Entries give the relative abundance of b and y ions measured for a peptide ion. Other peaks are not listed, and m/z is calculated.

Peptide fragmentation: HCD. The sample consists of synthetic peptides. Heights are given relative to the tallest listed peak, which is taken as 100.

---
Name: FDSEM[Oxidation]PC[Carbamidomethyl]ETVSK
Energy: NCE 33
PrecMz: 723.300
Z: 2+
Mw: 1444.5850
ions:
  147.113: 6  # y1
  234.145: 24  # y2
  263.103: 29  # b2
  333.213: 6  # y3
  350.135: 11  # b3
  410.697: 6  # y7(2+)
  434.261: 13  # y4
  479.177: 7  # b4
  484.215: 9  # y8(2+)
  548.736: 1  # y9(2+)
  563.304: 7  # y5
  592.252: 1  # y10(2+)
  626.213: 4  # b5
  820.387: 100  # y7
  883.296: 1  # b7
  967.422: 15  # y8
  1012.339: 1  # b8
  1096.465: 4  # y9
  1183.497: 8  # y10
  1298.524: 3  # y11

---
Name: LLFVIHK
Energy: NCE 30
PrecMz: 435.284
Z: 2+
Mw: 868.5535
ions:
  147.113: 18  # y1
  227.175: 29  # b2
  284.172: 36  # y2
  322.200: 10  # y5(2+)
  374.244: 3  # b3
  378.742: 10  # y6(2+)
  397.256: 25  # y3
  496.324: 12  # y4
  643.393: 100  # y5
  756.477: 24  # y6

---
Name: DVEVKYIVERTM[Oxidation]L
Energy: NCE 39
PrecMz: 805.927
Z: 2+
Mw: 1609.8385
ions:
  215.103: 100  # b2
  279.137: 2  # y2
  344.145: 77  # b3
  380.185: 2  # y3
  443.214: 6  # b4
  536.286: 4  # y4
  584.823: 2  # y9(2+)
  616.338: 1  # b10(2+)
  665.329: 6  # y5
  734.372: 8  # b6
  764.397: 18  # y6
  847.456: 2  # b7
  877.481: 15  # y7
  1040.544: 19  # y8
  1168.639: 7  # y9
  1267.708: 1  # y10

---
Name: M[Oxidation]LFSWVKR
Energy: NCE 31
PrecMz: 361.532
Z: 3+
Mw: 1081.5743
ions:
  152.111: 3  # y2(2+)
  175.119: 87  # y1
  201.645: 8  # y3(2+)
  261.127: 2  # b2
  294.684: 21  # y4(2+)
  303.214: 100  # y2
  338.200: 60  # y5(2+)
  402.282: 99  # y3
  411.735: 32  # y6(2+)
  468.277: 2  # y7(2+)
  588.362: 42  # y4
  675.394: 58  # y5
  822.462: 6  # y6

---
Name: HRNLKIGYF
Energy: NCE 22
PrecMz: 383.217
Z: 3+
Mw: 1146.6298
ions:
  147.587: 1  # b2(2+)
  166.086: 59  # y1
  204.609: 1  # b3(2+)
  261.151: 1  # b4(2+)
  294.167: 2  # b2
  325.198: 5  # b5(2+)
  329.150: 3  # y2
  381.740: 6  # b6(2+)
  408.210: 1  # b3
  410.251: 12  # b7(2+)
  491.783: 100  # b8(2+)
  499.255: 1  # y4
  505.793: 3  # y8(2+)
  521.294: 6  # b4
  627.350: 1  # y5
  649.389: 2  # b5
  740.434: 1  # y6
  762.473: 1  # b6
  819.495: 1  # b7
  854.477: 1  # y7

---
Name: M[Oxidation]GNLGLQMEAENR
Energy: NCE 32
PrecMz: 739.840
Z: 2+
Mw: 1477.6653
ions:
  175.119: 18  # y1
  205.064: 49  # b2
  289.162: 15  # y2
  319.107: 43  # b3
  418.204: 8  # y3
  432.191: 14  # b4
  489.242: 21  # y4
  580.790: 2  # y10(2+)
  602.297: 4  # b6
  618.284: 21  # y5
  730.355: 3  # b7
  749.325: 37  # y6
  877.383: 52  # y7
  990.467: 25  # y8
  1047.489: 100  # y9
  1160.573: 28  # y10
  1274.616: 5  # y11
  1331.637: 5  # y12

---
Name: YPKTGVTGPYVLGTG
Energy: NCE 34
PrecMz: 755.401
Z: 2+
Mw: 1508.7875
ions:
  177.087: 90  # y2
  234.108: 29  # y3
  261.123: 49  # b2
  347.193: 15  # y4
  389.218: 43  # b3
  402.716: 11  # b8(2+)
  446.261: 7  # y5
  451.243: 47  # b9(2+)
  490.266: 30  # b4
  532.774: 63  # b10(2+)
  547.287: 18  # b5
  582.308: 22  # b11(2+)
  625.343: 5  # y13(2+)
  646.356: 51  # b6
  706.377: 3  # y7
  747.404: 34  # b7
  804.425: 78  # b8
  901.478: 28  # b9
  1064.541: 100  # b10
  1163.609: 96  # b11
  1249.679: 6  # y13
  1276.694: 17  # b12
  1333.715: 7  # b13

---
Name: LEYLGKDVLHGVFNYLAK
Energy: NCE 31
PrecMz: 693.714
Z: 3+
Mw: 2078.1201
ions:
  147.113: 26  # y1
  218.150: 32  # y2
  243.134: 100  # b2
  331.234: 9  # y3
  406.197: 45  # b3
  494.297: 6  # y4
  519.281: 7  # b4
  524.782: 38  # y9(2+)
  576.303: 2  # b5
  581.324: 2  # y10(2+)
  584.822: 8  # b10(2+)
  608.340: 6  # y5
  613.332: 61  # b11(2+)
  630.859: 10  # y11(2+)
  662.867: 8  # b12(2+)
  688.372: 16  # y12(2+)
  704.398: 3  # b6
  736.401: 4  # b13(2+)
  752.420: 12  # y13(2+)
  755.409: 21  # y6
  780.930: 95  # y14(2+)
  793.422: 22  # b14(2+)
  819.425: 12  # b7
  837.472: 50  # y15(2+)
  854.477: 12  # y7
  874.954: 18  # b15(2+)
  911.499: 63  # y8
  918.493: 12  # b8
  919.004: 75  # y16(2+)
  931.496: 5  # b16(2+)
  967.015: 2  # b17(2+)
  983.525: 21  # y17(2+)
  1031.577: 13  # b9
  1048.557: 24  # y9
  1161.641: 9  # y10
  1168.636: 2  # b10
  1260.710: 2  # y11
  1375.737: 5  # y12

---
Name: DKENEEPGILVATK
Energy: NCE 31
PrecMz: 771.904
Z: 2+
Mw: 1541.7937
ions:
  147.113: 22  # y1
  244.129: 27  # b2
  248.160: 38  # y2
  319.198: 44  # y3
  373.172: 26  # b3
  418.266: 21  # y4
  487.215: 7  # b4
  531.350: 25  # y5
  563.275: 6  # b10(2+)
  616.257: 10  # b5
  714.391: 17  # y13(2+)
  745.300: 19  # b6
  798.508: 100  # y8
  927.551: 20  # y9
  1012.458: 18  # b9
  1056.594: 12  # y10
  1125.542: 19  # b10
  1170.636: 26  # y11
  1224.611: 7  # b11
  1295.648: 5  # b12
  1299.679: 26  # y12

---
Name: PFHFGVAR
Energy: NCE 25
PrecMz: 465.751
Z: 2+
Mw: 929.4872
ions:
  175.119: 3  # y1
  245.128: 11  # b2
  246.156: 1  # y2
  343.690: 100  # y6(2+)
  345.224: 1  # y3
  382.187: 16  # b3
  402.246: 20  # y4
  417.224: 28  # y7(2+)
  529.256: 4  # b4
  549.314: 38  # y5
  586.277: 1  # b5
  685.346: 1  # b6
  686.373: 33  # y6
  756.383: 1  # b7
  833.442: 7  # y7

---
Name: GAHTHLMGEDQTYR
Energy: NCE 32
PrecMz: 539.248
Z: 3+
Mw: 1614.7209
ions:
  175.119: 12  # y1
  252.619: 11  # b5(2+)
  266.125: 7  # b3
  309.161: 51  # b6(2+)
  338.182: 12  # y2
  367.172: 8  # b4
  374.682: 14  # b7(2+)
  403.192: 9  # b8(2+)
  439.230: 26  # y3
  467.714: 5  # b9(2+)
  500.214: 6  # y8(2+)
  504.231: 52  # b5
  525.227: 9  # b10(2+)
  567.289: 31  # y4
  617.315: 29  # b6
  625.285: 4  # y10(2+)
  675.809: 4  # y11(2+)
  682.315: 34  # y5
  744.338: 6  # y12(2+)
  748.356: 4  # b7
  805.377: 4  # b8
  811.358: 16  # y6
  868.380: 100  # y7
  999.420: 36  # y8
  1049.447: 3  # b10
  1112.504: 12  # y9